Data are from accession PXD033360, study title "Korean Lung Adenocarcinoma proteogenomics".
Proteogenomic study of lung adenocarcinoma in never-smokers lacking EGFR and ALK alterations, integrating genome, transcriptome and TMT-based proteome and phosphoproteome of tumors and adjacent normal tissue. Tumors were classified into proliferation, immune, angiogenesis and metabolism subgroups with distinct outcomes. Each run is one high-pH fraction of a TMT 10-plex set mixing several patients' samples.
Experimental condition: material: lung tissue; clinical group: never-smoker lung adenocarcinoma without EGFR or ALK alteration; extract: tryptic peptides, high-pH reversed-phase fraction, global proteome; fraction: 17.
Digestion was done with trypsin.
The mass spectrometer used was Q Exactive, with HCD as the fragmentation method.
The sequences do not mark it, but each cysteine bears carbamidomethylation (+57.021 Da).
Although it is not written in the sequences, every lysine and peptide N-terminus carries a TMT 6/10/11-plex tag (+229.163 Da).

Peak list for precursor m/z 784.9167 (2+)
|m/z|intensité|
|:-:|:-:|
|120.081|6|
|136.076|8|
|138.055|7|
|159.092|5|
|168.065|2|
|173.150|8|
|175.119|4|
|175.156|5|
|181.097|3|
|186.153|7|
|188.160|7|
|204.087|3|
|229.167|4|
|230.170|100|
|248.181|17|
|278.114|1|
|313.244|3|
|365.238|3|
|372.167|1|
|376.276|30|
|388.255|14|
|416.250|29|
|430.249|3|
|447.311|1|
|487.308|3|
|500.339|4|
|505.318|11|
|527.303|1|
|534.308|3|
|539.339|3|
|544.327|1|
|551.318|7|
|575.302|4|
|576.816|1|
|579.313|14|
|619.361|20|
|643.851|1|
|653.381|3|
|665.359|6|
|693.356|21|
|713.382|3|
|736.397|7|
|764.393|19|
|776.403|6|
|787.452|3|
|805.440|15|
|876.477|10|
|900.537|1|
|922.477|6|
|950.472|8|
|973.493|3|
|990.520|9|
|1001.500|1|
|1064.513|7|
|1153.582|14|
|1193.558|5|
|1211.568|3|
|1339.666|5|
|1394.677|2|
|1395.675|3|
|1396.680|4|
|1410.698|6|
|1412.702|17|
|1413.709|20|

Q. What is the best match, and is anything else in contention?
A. WYNAWNEK, very high, 99%

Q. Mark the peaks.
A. 136.076 [imm. Y]; 159.092 [imm. W]; 230.170 [whole tag]; 278.114 [int(YN)]; 372.167 [int(NAW)]; 376.276 [y1]; 388.255 [a1]; 416.250 [b1]; 487.308 [y2-H2O]; 505.318 [y2]; 551.318 [a2]; 579.313 [b2]; 619.361 [y3]; 665.359 [a3]; 693.356 [b3]; 736.397 [a4]; 764.393 [b4]; 776.403 [prec-NH3^2]; 805.440 [y4]; 876.477 [y5]; 922.477 [a5]; 950.472 [b5]; 973.493 [y6-NH3]; 990.520 [y6]; 1064.513 [b6]; 1153.582 [y7]; 1193.558 [b7]

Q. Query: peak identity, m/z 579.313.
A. mz=579.313; ion=b2; description=the first 2 residues (WY), charge 1+

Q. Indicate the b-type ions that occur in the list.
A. b1, b2, b3, b4, b5, b6 and b7.